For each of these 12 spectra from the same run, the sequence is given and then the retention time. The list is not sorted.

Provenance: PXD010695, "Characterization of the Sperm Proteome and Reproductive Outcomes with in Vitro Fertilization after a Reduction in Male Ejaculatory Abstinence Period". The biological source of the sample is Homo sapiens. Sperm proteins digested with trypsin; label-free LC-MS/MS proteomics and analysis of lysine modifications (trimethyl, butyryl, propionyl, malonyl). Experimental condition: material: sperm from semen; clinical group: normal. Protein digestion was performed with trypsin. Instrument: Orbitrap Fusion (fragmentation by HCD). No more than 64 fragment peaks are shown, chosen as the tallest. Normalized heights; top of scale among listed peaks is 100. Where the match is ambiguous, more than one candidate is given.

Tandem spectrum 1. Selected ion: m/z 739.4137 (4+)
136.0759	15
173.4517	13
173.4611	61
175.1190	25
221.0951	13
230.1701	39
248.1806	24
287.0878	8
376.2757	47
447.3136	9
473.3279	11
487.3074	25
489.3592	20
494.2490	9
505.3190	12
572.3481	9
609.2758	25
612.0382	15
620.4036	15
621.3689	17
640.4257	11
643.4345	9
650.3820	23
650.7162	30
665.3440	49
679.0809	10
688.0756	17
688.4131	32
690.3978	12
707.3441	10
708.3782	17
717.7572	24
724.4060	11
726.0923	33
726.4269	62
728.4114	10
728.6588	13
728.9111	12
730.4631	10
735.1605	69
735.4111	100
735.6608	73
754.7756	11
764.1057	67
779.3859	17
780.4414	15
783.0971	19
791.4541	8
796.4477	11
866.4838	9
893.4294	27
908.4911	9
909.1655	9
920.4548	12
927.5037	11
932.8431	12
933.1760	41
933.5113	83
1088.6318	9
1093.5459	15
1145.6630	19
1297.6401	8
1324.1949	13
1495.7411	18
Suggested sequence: (+229.16)-ETVGK(+229.16)K(+229.16)EPTGFSLNNPMYVR
Confidence: very strong
Fragment ions: 136.0759 Imm-Y | 175.1190 y1 | 230.1701 cleaved tag | 487.3074 b5^2 | 572.3481 b10^3 | 621.3689 b11^3 | 650.3820 b12^3 | 650.7162 b12^3 M+1 | 665.3440 y5 | 688.0756 b13^3 | 688.4131 b13^3 M+1 | 726.0923 b14^3 | 726.4269 b14^3 M+1 | 730.4631 b7^2 | 735.1605 p-NH3^4 | 735.4111 p-NH3^4 M+1 | 735.6608 p-NH3^4 M+2 | 764.1057 b15^3 | 779.3859 y6 | 780.4414 y16^3 | 893.4294 y7 | 1088.6318 b14^2 | 1093.5459 y9 | 1145.6630 b15^2 | 1297.6401 y11 | 1495.7411 y13
Eluted at 23.3 min

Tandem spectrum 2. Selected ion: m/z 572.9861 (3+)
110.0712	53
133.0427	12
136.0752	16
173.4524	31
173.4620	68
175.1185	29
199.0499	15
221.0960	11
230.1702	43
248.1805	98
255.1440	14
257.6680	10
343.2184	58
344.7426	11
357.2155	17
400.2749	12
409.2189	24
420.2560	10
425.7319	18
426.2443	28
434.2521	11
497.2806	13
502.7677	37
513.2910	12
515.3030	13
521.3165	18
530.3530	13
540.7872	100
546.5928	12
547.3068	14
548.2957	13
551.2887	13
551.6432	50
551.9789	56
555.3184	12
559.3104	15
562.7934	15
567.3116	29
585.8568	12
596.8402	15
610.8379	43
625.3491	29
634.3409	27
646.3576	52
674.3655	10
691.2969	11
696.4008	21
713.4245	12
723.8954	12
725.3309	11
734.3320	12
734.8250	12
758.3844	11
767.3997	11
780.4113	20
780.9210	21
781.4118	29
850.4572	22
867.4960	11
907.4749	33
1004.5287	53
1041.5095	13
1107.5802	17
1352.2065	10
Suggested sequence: (+229.16)-RQQAPGPQQAPGPR
Confidence: very strong
Fragment ions: 175.1185 y1 | 230.1702 cleaved tag | 255.1440 y2-NH3 | 257.6680 b2^2 | 357.2155 b4^2 | 409.2189 y4-NH3 | 425.7319 y8^2 | 426.2443 y4 | 434.2521 b6^2 | 497.2806 y5 | 502.7677 y10^2 | 567.3116 p-NH3^3 | 610.8379 b9^2 | 625.3491 y6 | 646.3576 b10^2 | 696.4008 b4-NH3 | 713.4245 b4 | 850.4572 y8 | 867.4960 b6 | 907.4749 y9 | 1004.5287 y10
Eluted at 9.7 min

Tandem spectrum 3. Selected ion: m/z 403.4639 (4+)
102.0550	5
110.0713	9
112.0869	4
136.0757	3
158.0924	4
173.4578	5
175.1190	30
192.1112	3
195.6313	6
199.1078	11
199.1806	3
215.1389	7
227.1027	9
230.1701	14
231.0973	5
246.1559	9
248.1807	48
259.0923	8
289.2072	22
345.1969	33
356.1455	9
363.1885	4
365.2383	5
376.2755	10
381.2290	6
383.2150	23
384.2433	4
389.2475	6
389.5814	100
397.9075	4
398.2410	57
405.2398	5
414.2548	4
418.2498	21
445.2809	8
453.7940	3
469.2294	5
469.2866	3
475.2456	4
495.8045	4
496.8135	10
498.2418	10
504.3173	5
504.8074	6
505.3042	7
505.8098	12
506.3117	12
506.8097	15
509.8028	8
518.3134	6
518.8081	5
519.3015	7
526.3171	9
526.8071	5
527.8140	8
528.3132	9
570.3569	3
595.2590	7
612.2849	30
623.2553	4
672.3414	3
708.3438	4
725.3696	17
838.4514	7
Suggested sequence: (+229.16)-TSPEELLNDHAR
Confidence: very strong
Fragment ions: 102.0550 Imm-E | 110.0713 Imm-H | 112.0869 Imm-R-NH3 | 158.0924 y1-NH3 | 175.1190 y1 | 192.1112 y3^2 | 230.1701 cleaved tag | 246.1559 y2 | 356.1455 PEE internal | 363.1885 y6^2 | 383.2150 y3 | 418.2498 b2 | 469.2294 PEEL internal | 475.2456 y8-H2O^2 | 498.2418 y4 | 595.2590 y5-NH3 | 612.2849 y5 | 708.3438 y6-NH3 | 725.3696 y6 | 838.4514 y7
Eluted at 14.4 min

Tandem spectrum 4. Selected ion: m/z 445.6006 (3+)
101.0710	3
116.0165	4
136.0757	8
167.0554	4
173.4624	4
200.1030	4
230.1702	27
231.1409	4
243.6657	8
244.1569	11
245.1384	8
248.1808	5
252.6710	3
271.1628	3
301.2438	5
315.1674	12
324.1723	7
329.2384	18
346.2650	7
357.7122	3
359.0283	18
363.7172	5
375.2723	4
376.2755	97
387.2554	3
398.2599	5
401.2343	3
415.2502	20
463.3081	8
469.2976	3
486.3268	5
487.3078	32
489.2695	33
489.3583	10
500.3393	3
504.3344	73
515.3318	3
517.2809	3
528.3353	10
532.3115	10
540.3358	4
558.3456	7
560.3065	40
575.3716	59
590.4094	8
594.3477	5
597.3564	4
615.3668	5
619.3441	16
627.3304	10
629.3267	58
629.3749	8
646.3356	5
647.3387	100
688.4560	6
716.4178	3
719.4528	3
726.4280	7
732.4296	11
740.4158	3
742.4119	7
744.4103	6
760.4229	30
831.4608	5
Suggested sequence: (+229.16)-VC(+57.02)ASLAQK(+229.16)
Confidence: very strong
Fragment ions: 101.0710 Imm-Q | 200.1030 AQ internal | 230.1702 cleaved tag | 244.1569 y2-NH3^2 | 252.6710 y2^2 | 301.2438 a1 | 329.2384 b1 | 376.2755 y1 | 415.2502 y6-NH3^2 | 486.3268 y2-H2O | 487.3078 y2-NH3 | 489.2695 b2 | 504.3344 y2 | 532.3115 a3 | 558.3456 y3-NH3 | 560.3065 b3 | 575.3716 y3 | 619.3441 a4 | 629.3267 b4-H2O | 647.3387 b4 | 688.4560 y4 | 732.4296 a5 | 742.4119 b5-H2O | 760.4229 b5 | 831.4608 b6
Likely interfering peptide: (+229.16)-GQISETLK(+229.16) [z=3] - 489.3583 y2 | 528.3353 b3 | 590.4094 y3 | 615.3668 b4 | 719.4528 y4 | 744.4103 b5
Eluted at 19.1 min

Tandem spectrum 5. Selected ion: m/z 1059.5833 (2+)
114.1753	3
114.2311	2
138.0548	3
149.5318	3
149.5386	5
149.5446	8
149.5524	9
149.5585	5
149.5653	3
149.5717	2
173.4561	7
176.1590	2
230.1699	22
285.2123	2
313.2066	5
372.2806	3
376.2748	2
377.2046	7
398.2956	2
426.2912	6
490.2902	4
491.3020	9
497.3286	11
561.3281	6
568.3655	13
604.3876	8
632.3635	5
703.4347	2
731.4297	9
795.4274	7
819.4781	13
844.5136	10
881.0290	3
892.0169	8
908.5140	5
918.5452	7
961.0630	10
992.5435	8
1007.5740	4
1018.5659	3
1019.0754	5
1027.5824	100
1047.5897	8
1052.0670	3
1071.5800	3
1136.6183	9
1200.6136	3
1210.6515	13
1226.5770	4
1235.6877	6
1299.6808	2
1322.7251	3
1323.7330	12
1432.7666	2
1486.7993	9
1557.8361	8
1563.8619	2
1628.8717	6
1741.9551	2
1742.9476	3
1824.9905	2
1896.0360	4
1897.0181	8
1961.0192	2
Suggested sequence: (+229.16)-M(+15.99)LAAYLYEVSQLK(+229.16)D
Confidence: very strong
Fragment ions: 230.1699 cleaved tag | 377.2046 b1 | 426.2912 b2-CH4SO | 490.2902 b2 | 491.3020 y2 | 497.3286 b3-CH4SO | 561.3281 b3 | 568.3655 b4-CH4SO | 604.3876 y3 | 632.3635 b4 | 731.4297 b5-CH4SO | 795.4274 b5 | 819.4781 y5 | 844.5136 b6-CH4SO | 908.5140 b6 | 918.5452 y6 | 1007.5740 b7-CH4SO | 1027.5824 p-CH4SO^2 | 1047.5897 y7 | 1071.5800 b7 | 1136.6183 b8-CH4SO | 1200.6136 b8 | 1210.6515 y8 | 1235.6877 b9-CH4SO | 1299.6808 b9 | 1322.7251 b10-CH4SO | 1323.7330 y9 | 1486.7993 y10 | 1557.8361 y11 | 1563.8619 b12-CH4SO | 1628.8717 y12 | 1741.9551 y13 | 1742.9476 y13 M+1
Eluted at 35.1 min

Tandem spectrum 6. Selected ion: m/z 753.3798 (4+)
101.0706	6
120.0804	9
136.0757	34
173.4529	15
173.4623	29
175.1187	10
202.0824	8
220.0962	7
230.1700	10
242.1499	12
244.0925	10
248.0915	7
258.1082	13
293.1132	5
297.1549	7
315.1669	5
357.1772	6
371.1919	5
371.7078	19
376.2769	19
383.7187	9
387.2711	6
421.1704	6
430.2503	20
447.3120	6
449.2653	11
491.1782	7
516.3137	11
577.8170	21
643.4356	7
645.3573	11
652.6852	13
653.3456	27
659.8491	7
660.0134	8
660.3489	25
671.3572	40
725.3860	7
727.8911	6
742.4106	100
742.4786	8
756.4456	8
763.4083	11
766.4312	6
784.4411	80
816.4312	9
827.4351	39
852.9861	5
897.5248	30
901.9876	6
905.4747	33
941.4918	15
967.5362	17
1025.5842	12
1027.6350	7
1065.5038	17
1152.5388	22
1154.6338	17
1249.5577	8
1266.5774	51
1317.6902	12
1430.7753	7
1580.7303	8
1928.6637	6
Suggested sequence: (+229.16)-AEPGSLLQEYINSINSC(+57.02)YPEEIVR
Confidence: very strong
Fragment ions: 101.0706 Imm-Q | 136.0757 Imm-Y | 175.1187 y1 | 202.0824 NS internal | 230.1700 cleaved tag | 242.1499 LQ internal | 258.1082 QE internal | 293.1132 EY internal | 297.1549 INS-H2O internal | 315.1669 INS internal | 371.1919 LQE internal | 371.7078 y6^2 | 387.2711 y3 | 421.1704 QEY internal | 430.2503 b2 | 516.3137 y4 | 645.3573 y5 | 653.3456 b5-H2O | 671.3572 b5 | 725.3860 y6-NH3 | 742.4106 y6 | 756.4456 a6 | 766.4312 b6-H2O | 784.4411 b6 | 897.5248 b7 | 905.4747 y7 | 1025.5842 b8 | 1065.5038 y8 | 1152.5388 y9 | 1154.6338 b9 | 1249.5577 y10-NH3 | 1266.5774 y10 | 1317.6902 b10 | 1430.7753 b11 | 1580.7303 y13
Eluted at 36.0 min

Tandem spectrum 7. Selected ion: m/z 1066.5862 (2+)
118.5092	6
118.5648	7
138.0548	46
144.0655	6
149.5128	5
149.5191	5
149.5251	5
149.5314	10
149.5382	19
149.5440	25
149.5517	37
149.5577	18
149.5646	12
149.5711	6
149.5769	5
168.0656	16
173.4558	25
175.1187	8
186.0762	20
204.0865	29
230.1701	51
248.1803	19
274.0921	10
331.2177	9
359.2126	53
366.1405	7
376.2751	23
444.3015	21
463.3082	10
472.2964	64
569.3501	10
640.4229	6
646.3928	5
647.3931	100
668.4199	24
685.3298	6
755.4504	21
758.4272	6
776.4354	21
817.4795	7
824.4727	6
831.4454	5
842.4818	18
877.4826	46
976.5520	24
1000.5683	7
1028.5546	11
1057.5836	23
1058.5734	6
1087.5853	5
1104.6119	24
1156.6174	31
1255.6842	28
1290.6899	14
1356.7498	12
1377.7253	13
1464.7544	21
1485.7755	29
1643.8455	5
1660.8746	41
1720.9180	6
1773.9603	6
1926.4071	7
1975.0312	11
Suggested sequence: (+229.16)-ELPVSSWQVTEPSSK(+229.16)
Confidence: very strong
Fragment ions: 230.1701 cleaved tag | 331.2177 a1 | 359.2126 b1 | 376.2751 y1 | 444.3015 a2 | 463.3082 y2 | 472.2964 b2 | 569.3501 b3 | 640.4229 a4 | 647.3931 y4 | 668.4199 b4 | 685.3298 PVSSWQ internal | 755.4504 b5 | 758.4272 y5-H2O | 776.4354 y5 | 824.4727 b6-H2O | 842.4818 b6 | 877.4826 y6 | 976.5520 y7 | 1000.5683 a7 | 1028.5546 b7 | 1057.5836 p-H2O^2 | 1087.5853 y8-NH3 | 1104.6119 y8 | 1156.6174 b8 | 1255.6842 b9 | 1290.6899 y9 | 1377.7253 y10 | 1464.7544 y11 | 1485.7755 b11 | 1643.8455 y13-NH3 | 1660.8746 y13 | 1773.9603 y14
Eluted at 27.2 min

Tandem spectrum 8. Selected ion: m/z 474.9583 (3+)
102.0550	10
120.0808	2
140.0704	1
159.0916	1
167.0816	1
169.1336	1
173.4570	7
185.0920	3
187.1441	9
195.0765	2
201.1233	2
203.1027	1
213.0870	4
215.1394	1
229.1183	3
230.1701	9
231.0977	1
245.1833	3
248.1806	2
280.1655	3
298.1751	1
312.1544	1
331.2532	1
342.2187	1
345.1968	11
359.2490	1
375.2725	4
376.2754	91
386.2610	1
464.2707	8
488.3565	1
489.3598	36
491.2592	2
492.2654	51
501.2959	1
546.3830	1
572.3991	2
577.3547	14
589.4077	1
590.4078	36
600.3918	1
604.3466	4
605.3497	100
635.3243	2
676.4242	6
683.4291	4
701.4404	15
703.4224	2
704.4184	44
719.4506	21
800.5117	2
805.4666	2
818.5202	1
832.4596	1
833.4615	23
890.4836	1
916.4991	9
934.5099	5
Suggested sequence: (+229.16)-DFLVETIK(+229.16)
Confidence: very strong
Fragment ions: 102.0550 Imm-E | 120.0808 Imm-F | 187.1441 TI-CO internal | 201.1233 VE-CO internal | 203.1027 ET-CO internal | 213.0870 ET-H2O internal | 215.1394 TI internal | 229.1183 VE internal | 230.1701 cleaved tag | 231.0977 ET internal | 245.1833 y2^2 | 345.1968 b1 | 359.2490 y1-NH3 | 376.2754 y1 | 464.2707 a2 | 489.3598 y2 | 492.2654 b2 | 572.3991 y3-H2O | 577.3547 a3 | 590.4078 y3 | 605.3497 b3 | 676.4242 a4 | 701.4404 y4-H2O | 704.4184 b4 | 719.4506 y4 | 800.5117 y5-H2O | 805.4666 a5 | 818.5202 y5 | 833.4615 b5 | 916.4991 b6-H2O | 934.5099 b6
Eluted at 29.6 min

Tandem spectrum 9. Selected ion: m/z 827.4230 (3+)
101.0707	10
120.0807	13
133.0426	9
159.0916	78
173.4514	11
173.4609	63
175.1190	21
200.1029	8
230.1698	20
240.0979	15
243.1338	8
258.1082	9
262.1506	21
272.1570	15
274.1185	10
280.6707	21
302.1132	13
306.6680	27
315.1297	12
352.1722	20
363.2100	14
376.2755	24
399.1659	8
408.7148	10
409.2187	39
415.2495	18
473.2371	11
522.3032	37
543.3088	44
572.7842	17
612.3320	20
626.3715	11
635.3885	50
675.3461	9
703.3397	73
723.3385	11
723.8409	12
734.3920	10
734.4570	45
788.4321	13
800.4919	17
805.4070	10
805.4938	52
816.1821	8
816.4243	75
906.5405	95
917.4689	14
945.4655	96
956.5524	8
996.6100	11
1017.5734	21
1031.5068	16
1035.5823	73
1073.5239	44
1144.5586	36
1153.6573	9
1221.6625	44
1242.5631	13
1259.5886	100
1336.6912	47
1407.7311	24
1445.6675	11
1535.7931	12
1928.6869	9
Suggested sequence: (+229.16)-GQQC(+57.02)LEQADWETAVLLFSR
Confidence: very strong
Fragment ions: 101.0707 Imm-Q | 120.0807 Imm-F | 133.0426 Imm-C(cam) | 159.0916 Imm-W | 175.1190 y1 | 200.1029 QA internal | 230.1698 cleaved tag | 240.0979 EQ-H2O internal | 243.1338 LE internal | 258.1082 EQ internal | 262.1506 y2 | 274.1185 DW-CO internal | 302.1132 DW internal | 315.1297 QAD internal | 409.2187 y3 | 415.2495 b2 | 522.3032 y4 | 543.3088 b3 | 635.3885 y5 | 675.3461 a4 | 703.3397 b4 | 734.4570 y6 | 788.4321 a5 | 805.4938 y7 | 816.4243 b5 | 906.5405 y8 | 917.4689 a6 | 945.4655 b6 | 1017.5734 y9-H2O | 1035.5823 y9 | 1073.5239 b7 | 1144.5586 b8 | 1221.6625 y10 | 1242.5631 b9-NH3 | 1259.5886 b9 | 1336.6912 y11 | 1407.7311 y12 | 1445.6675 b10 | 1535.7931 y13
Eluted at 36.2 min

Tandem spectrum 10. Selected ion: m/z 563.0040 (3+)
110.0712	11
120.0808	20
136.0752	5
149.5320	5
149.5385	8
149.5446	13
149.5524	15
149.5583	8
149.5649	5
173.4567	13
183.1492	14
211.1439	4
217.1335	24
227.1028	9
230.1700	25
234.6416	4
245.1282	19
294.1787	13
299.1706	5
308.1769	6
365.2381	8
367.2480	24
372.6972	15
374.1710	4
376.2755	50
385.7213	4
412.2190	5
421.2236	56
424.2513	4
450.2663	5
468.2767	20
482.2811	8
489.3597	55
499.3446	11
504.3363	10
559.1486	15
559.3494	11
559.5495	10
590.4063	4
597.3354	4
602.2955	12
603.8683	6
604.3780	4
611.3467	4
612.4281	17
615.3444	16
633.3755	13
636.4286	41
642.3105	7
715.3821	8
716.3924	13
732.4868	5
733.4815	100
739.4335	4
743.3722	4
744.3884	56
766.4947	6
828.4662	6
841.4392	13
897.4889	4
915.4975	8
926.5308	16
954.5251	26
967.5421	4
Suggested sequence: (+229.16)-HTFEPLPFLK(+229.16)
Confidence: very strong
Fragment ions: 110.0712 Imm-H | 120.0808 Imm-F | 183.1492 PL-CO internal | 211.1439 PL internal | 217.1335 PF-CO internal | 227.1028 EP internal | 230.1700 cleaved tag | 234.6416 b2^2 | 245.1282 PF internal | 299.1706 b3-H2O^2 | 308.1769 b3^2 | 367.2480 y4^2 | 372.6972 b4^2 | 374.1710 FEP internal | 376.2755 y1 | 412.2190 b5-H2O^2 | 421.2236 b5^2 | 450.2663 b2-H2O | 468.2767 b2 | 489.3597 y2 | 597.3354 b3-H2O | 615.3444 b3 | 636.4286 y3 | 716.3924 a4 | 733.4815 y4 | 744.3884 b4 | 841.4392 b5 | 926.5308 a6 | 954.5251 b6
Eluted at 30.1 min

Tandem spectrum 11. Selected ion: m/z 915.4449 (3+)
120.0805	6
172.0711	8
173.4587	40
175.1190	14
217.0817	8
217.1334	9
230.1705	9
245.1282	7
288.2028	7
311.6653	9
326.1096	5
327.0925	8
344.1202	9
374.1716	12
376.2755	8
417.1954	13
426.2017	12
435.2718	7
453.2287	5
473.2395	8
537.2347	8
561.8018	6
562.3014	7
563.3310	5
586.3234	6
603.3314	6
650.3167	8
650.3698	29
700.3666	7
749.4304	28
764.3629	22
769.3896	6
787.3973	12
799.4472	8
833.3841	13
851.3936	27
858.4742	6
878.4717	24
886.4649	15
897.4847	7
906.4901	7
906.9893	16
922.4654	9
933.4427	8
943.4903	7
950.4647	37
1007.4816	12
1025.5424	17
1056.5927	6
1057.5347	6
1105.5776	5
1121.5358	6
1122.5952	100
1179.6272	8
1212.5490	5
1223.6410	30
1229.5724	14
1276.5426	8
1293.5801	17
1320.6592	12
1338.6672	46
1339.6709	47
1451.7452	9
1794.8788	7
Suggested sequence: (+229.16)-M(+15.99)C(+57.02)INSVGNGDIDTPFEVSQFLR
Confidence: very strong
Fragment ions: 120.0805 Imm-F | 172.0711 GN internal | 175.1190 y1 | 217.0817 DT internal | 217.1334 PF-CO internal | 230.1705 cleaved tag | 245.1282 PF internal | 288.2028 y2 | 344.1202 GNGD internal | 374.1716 PFE internal | 435.2718 y3 | 473.2395 b2-CH4SO | 537.2347 b2 | 561.8018 y9^2 | 562.3014 y9^2 M+1 | 563.3310 y4 | 586.3234 b3-CH4SO | 650.3167 b3 | 650.3698 y5 | 700.3666 b4-CH4SO | 749.4304 y6 | 764.3629 b4 | 787.3973 b5-CH4SO | 833.3841 b5-H2O | 851.3936 b5 | 878.4717 y7 | 886.4649 b6-CH4SO | 922.4654 a6 | 933.4427 b6-NH3 | 943.4903 b7-CH4SO | 950.4647 b6 | 1007.4816 b7 | 1025.5424 y8 | 1057.5347 b8-CH4SO | 1105.5776 y9-NH3 | 1121.5358 b8 | 1122.5952 y9 | 1223.6410 y10 | 1229.5724 b10-CH4SO | 1276.5426 b10-NH3 | 1293.5801 b10 | 1320.6592 y11-H2O | 1338.6672 y11 | 1339.6709 y11 M+1 | 1451.7452 y12 | 1794.8788 y16
Eluted at 33.5 min

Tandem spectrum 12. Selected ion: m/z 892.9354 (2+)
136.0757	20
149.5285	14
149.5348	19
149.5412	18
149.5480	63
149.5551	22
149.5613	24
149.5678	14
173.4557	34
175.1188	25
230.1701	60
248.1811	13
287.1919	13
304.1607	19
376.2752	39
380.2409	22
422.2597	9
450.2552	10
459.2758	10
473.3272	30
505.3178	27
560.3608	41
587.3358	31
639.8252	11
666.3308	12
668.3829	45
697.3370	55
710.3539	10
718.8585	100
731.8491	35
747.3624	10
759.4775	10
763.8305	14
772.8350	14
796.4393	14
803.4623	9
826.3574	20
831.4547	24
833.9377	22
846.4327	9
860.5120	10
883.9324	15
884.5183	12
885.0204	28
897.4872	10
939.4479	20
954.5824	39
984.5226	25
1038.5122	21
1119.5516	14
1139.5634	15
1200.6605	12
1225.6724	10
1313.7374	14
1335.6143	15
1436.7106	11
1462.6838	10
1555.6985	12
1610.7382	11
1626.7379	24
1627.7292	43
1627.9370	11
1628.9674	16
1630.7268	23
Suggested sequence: (+229.16)-GYSEC(+57.02)IVTVGGEER
Confidence: very strong
Fragment ions: 136.0757 Imm-Y | 175.1188 y1 | 230.1701 cleaved tag | 287.1919 b1 | 304.1607 y2 | 422.2597 a2 | 450.2552 b2 | 666.3308 b4 | 747.3624 y7 | 826.3574 b5 | 846.4327 y8 | 883.9324 p-H2O^2 | 939.4479 b6 | 1038.5122 b7 | 1119.5516 y10 | 1139.5634 b8 | 1335.6143 y12 | 1610.7382 b13
Eluted at 21.4 min